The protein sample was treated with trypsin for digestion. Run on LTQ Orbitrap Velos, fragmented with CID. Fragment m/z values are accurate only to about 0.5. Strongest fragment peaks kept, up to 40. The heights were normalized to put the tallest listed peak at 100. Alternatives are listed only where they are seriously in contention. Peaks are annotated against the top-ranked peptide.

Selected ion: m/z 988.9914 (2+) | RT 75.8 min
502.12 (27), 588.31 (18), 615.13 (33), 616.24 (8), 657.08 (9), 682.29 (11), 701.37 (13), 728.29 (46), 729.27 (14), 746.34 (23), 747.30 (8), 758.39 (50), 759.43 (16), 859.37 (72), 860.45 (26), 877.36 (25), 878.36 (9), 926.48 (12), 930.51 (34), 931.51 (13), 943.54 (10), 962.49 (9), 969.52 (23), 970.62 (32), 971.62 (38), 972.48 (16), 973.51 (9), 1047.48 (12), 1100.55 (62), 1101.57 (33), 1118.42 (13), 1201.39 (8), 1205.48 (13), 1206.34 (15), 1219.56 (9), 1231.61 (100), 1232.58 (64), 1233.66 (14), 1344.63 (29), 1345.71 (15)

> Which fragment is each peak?
588.31 -> y5, 701.37 -> y6, 758.39 -> y7, 930.51 -> y9, 1100.55 -> y11, 1231.61 -> y12, 1344.63 -> y13, 746.34 -> b7, 877.36 -> b8, 1047.48 -> b10, 1118.42 -> b11, 1219.56 -> b12, 969.52 -> y10-H2O, 502.12 -> b5-H2O, 615.13 -> b6-H2O, 728.29 -> b7-H2O, 962.49 -> a9, 859.37 -> y8 or b8-H2O, 616.24 -> b6-H2O iso1, 729.27 -> b7-H2O iso1, 747.30 -> b7 iso1, 759.43 -> y7 iso1, 878.36 -> b8 iso1, 931.51 -> y9 iso1, 1101.57 -> y11 iso1, 1232.58 -> y12 iso1, 1345.71 -> y13 iso1

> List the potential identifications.
EM(ox)GADLIMIGATGLNAVER (99%)

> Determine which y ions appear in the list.
y5, y6, y7, y9, y11, y12 and y13.

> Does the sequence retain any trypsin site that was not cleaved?
Count: 0.

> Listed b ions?
b7, b8, b10, b11 and b12.